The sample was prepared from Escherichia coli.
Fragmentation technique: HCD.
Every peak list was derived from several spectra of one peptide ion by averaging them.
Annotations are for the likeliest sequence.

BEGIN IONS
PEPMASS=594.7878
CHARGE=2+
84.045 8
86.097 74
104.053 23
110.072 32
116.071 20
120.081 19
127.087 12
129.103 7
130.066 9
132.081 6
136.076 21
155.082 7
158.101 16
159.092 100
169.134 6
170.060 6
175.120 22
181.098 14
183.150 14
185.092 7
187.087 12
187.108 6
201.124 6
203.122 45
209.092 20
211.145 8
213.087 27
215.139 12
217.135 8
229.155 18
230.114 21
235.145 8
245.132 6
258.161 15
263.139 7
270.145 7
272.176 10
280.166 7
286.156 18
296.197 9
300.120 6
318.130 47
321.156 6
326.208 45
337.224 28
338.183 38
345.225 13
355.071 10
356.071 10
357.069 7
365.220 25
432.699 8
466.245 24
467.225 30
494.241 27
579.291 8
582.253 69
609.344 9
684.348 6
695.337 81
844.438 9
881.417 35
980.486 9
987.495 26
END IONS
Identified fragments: 175.120 y1 +R, 338.183 y2 +Y, 467.225 y3 +E, 582.253 y4 +D, 695.337 y5 +L, 881.417 y6 +W, 980.486 y7 +V, 209.092 b2 +Q[Gln->pyro-Glu]P, 494.241 b4 +VW, 321.156 y2-NH3, 432.699 y6-NH3++, 84.045 a1, 181.098 a2, 280.166 a3, 466.245 a4, 258.161 int VW-CO, 286.156 int VW, 86.097 imm L/I, 136.076 imm Y, 159.092 imm W
Putative peptide: Q[Gln->pyro-Glu]PVWLDEYR
Confidence: 0.99
Chemical formula: C56H77N13O16
Calculated mass: 1187.5611 Da
Share of listed intensity explained: 49%
Cleavages seen: 7 of 8
Species: Escherichia coli
Residues the ladder does not order: Q1-P2